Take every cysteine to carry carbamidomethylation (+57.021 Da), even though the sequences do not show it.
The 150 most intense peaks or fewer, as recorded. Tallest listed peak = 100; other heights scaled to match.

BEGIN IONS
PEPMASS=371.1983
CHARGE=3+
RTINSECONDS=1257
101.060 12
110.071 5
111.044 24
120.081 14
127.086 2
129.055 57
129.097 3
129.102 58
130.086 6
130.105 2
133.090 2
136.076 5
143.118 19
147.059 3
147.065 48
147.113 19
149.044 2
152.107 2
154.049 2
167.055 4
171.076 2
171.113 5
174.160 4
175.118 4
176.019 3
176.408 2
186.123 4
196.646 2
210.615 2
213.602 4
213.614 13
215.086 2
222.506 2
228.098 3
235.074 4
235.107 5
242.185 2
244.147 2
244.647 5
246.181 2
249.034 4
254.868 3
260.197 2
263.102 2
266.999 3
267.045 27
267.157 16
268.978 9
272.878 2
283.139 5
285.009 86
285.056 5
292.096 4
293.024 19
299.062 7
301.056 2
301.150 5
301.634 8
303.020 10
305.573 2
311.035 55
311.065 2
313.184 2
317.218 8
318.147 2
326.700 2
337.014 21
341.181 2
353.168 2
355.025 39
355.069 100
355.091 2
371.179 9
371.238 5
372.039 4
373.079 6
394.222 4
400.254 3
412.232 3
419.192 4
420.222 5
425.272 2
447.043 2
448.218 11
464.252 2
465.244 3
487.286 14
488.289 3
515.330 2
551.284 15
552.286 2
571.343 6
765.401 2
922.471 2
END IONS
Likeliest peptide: GKDFISM(+15.99)GLK
Est. probability: 0.90
Modifications: oxidation on M7
Chemical formula: C49H82N12O15S
Calculated mass: 1110.5743 Da
Matched intensity: 19%
Cleavages seen: 8 of 9
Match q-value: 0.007
Precursor neutral mass: 1110.573 Da
Fragment assignments: F immonium 120.081, y1-H2O 129.102, y1-NH3 130.086, y1-H2O iso1 130.105, y1 147.113, b2 186.123, y2-H2O 242.185, y2 260.197, b3-H2O 283.139, b3 301.150, y3 317.218, y4-CH4SO 400.254, a4 420.222, b4 448.218, y4 464.252, y5-CH4SO 487.286, y5-CH4SO iso1 488.289, y5 551.284, y5 iso1 552.286

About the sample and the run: Sample source (organism): Xenopus laevis. The study characterises the protein composition of calvaria (frontoparietal) bone from metamorphic Xenopus laevis tadpoles, to compare variation between sister proteins produced by gene duplication. Bone matrix proteins were extracted sequentially with guanidine (E1) and then EDTA (E2) and analysed by shotgun proteomics. The sample: material: calvaria bone (frontoparietal); time: stage NF60 (metamorphic tadpole). Enzyme: trypsin. Precursors were fragmented using HCD; instrument: Q Exactive HF-X.